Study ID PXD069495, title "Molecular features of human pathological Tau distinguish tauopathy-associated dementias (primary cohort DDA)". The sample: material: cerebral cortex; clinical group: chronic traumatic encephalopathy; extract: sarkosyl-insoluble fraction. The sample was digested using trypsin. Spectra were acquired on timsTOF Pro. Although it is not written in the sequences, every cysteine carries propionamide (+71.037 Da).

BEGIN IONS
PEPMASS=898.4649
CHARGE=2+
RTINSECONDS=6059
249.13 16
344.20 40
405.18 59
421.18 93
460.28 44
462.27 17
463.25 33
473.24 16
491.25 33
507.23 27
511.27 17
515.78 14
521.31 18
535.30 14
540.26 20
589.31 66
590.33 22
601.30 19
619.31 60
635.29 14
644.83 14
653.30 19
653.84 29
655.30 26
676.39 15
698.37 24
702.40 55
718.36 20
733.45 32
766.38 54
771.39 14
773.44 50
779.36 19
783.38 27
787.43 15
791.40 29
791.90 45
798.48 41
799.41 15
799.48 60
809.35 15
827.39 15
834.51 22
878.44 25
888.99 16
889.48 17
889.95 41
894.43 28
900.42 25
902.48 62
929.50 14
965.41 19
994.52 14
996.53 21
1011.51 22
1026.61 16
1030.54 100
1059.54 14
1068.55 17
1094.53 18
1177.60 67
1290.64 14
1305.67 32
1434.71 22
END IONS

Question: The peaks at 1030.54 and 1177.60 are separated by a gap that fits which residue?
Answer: The separation is 147.06, consistent with phenylalanine (F) at residue mass 147.07.

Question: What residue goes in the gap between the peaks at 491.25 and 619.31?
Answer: Measured gap 128.06 versus residue mass 128.06: a match to glutamine (Q).

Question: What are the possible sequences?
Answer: ITFEQFQEALEELAK
Confidence: 99%

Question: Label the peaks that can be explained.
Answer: {"1030.54": "y9", "1177.60": "y10", "589.31": "y5", "902.48": "y8", "619.31": "b5", "405.18": "internal FEQ", "702.40": "y6", "766.38": "b6", "773.44": "y7", "460.28": "y4", "889.95": "parent-17^2+", "344.20": "b3-18", "463.25": "a4", "491.25": "b4", "1305.67": "y11", "791.40": "y13^2+", "894.43": "b7", "1434.71": "y12", "601.30": "b5-18", "1094.53": "b9", "473.24": "b4-18", "515.78": "y9^2+", "644.83": "y11-17^2+"}

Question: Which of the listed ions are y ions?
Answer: y4, y5, y6, y7, y8, y9, y10, y11, y12 and y13.

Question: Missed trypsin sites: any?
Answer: There are none.

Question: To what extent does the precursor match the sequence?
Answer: With a calculated m/z of 898.4593, the error comes to +6.3 ppm.